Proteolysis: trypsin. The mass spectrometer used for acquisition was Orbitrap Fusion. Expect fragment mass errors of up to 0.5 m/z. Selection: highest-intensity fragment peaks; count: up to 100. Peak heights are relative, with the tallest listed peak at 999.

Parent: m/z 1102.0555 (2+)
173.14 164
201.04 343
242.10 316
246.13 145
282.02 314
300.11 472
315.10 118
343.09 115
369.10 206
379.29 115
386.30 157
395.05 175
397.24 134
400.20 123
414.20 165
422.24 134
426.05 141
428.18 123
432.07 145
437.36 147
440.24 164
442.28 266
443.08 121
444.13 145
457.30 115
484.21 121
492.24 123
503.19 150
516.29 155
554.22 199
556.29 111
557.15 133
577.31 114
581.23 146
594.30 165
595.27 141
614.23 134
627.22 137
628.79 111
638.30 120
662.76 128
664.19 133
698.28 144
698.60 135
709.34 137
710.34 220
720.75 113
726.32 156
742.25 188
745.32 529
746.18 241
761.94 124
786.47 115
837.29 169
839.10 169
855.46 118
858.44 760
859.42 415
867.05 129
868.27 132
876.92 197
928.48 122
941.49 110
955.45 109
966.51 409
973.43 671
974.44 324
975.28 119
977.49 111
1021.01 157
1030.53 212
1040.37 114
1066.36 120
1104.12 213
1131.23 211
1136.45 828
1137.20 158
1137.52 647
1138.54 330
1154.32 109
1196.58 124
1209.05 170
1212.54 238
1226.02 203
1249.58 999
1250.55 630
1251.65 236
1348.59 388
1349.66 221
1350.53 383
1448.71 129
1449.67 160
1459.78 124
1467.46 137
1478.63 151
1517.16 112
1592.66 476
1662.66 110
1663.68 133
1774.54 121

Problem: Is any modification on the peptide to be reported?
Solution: Modifications to report: none.

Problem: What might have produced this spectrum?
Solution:
1. EAVLQANEVIYDLNQQEAR 99%

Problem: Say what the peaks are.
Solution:
mz,ion
1249.58,y10
1136.45,y9
858.44,y7
973.43,y8
1250.55,y10 iso1
745.32,y6
300.11,b3
859.42,y7 iso1
1348.59,y11
201.04,b2
974.44,y8 iso1
282.02,b3-H2O
746.18,y6 iso1
1212.54,b11-H2O
1349.66,y11 iso1
837.29,b8-H2O
594.30,b6-H2O
173.14,a2
726.32,b7
503.19,y4
246.13,y2
698.28,a7
709.34,b7-NH3
614.23,y5-NH3
1663.68,y14 iso1
855.46,b8
1662.66,y14
955.45,y8-H2O

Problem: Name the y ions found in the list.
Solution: y2, y4, y6, y7, y8, y9, y10, y11 and y14.

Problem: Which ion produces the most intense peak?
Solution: The identity of the m/z 1249.58 peak is y10: the last 10 residues (IYDLNQQEAR), charge 1+.